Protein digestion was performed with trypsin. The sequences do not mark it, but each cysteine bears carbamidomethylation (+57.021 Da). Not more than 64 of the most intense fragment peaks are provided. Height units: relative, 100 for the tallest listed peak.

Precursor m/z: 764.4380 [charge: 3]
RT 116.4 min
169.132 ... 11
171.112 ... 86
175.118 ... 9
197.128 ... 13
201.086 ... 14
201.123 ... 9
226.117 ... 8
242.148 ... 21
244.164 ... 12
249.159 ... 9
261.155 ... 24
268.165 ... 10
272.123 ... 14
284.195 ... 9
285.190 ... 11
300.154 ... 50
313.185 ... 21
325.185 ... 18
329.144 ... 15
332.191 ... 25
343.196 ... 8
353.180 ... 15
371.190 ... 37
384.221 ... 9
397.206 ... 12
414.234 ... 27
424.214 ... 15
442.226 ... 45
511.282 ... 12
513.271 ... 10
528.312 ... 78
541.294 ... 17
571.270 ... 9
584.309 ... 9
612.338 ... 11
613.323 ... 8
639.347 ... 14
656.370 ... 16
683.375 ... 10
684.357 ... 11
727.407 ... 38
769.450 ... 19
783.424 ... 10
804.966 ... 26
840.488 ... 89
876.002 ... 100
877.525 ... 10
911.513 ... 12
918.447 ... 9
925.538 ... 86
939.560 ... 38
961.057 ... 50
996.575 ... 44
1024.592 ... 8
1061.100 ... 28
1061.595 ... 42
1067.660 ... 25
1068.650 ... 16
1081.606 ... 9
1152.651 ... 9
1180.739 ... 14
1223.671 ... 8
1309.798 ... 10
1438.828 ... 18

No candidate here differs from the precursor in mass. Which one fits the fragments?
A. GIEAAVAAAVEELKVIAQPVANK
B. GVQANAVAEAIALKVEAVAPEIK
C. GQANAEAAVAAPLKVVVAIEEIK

A fits best. Matched b and y ion counts: 24 for A, 1 for B and 2 for C.

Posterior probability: 0.99
Identified fragments:
m/z 261.155: y2+ +NK
m/z 332.191: y3+ +A
m/z 528.312: y5+ +PV
m/z 656.370: y6+ +Q
m/z 727.407: y7+ +A
m/z 840.488: y8+ +I
m/z 939.560: y9+ +V
m/z 1067.660: y10+ +K
m/z 1180.739: y11+ +L
m/z 1438.828: y13+ +EE
m/z 769.450: y14++ +V
m/z 804.966: y15++ +A
m/z 876.002: y17++ +AA
m/z 925.538: y18++ +V
m/z 961.057: y19++ +A
m/z 996.575: y20++ +A
m/z 1061.100: y21++ +E
m/z 171.112: b2+ +GI
m/z 300.154: b3+ +E
m/z 371.190: b4+ +A
m/z 442.226: b5+ +A
m/z 541.294: b6+ +V
m/z 612.338: b7+ +A
m/z 683.375: b8+ +A
m/z 414.234: y4-NH3+
m/z 511.282: y5-NH3+
m/z 639.347: y6-NH3+
m/z 353.180: b4-H2O+
m/z 424.214: b5-H2O+
m/z 343.196: a4+
m/z 169.132: internal PV-CO
m/z 197.128: internal PV
m/z 201.086: internal EA
m/z 226.117: internal QP
m/z 242.148: internal AAV
m/z 268.165: internal PVA
m/z 272.123: internal EAA
m/z 284.195: internal VIA
m/z 313.185: internal IAQ
m/z 325.185: internal QPV
m/z 1061.595: y21++ isotope